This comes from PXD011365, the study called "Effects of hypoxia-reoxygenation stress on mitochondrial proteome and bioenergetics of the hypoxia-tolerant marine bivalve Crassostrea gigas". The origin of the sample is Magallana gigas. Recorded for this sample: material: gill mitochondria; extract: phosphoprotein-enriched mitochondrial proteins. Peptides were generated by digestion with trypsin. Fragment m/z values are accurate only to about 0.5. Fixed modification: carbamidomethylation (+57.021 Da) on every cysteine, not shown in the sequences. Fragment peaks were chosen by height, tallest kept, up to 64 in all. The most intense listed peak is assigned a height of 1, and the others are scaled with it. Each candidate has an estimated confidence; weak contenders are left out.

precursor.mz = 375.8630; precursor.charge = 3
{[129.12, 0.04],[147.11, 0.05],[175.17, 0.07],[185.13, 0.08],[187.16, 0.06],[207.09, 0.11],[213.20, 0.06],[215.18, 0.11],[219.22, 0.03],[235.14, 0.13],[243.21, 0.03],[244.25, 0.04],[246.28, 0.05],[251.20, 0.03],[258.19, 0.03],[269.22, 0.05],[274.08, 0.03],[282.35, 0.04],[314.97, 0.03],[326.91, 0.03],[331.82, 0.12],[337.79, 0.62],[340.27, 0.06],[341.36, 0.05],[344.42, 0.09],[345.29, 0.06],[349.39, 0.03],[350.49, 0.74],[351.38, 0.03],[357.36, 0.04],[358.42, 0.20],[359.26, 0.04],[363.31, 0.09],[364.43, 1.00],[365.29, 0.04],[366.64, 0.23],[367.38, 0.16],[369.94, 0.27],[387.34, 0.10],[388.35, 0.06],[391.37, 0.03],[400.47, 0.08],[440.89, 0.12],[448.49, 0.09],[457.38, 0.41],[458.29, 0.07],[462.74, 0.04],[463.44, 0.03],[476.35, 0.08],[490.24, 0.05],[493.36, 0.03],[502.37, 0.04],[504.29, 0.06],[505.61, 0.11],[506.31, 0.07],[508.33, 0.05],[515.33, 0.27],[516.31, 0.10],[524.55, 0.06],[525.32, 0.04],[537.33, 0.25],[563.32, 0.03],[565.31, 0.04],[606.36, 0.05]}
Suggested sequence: DPNVHSMVVK (confidence 0.99)
Chemical formula: C48H80N14O15S
Calculated mass: 1124.5648 Da
Precursor mass error: +2.1 ppm
Matched intensity: 38%
Stretches of unproven order: H5-S6, M7-V8
Fragment matches: 350.49 = y6²⁺; 337.79 = y9³⁺; 457.38 = y8²⁺; 369.94 = prec-H2O³⁺; 440.89 = b8²⁺; 505.61 = y9²⁺; 448.49 = y8-H2O²⁺; 476.35 = y4; 400.47 = y7²⁺; 185.13 = a2; 213.20 = b2; 246.28 = y2; 147.11 = y1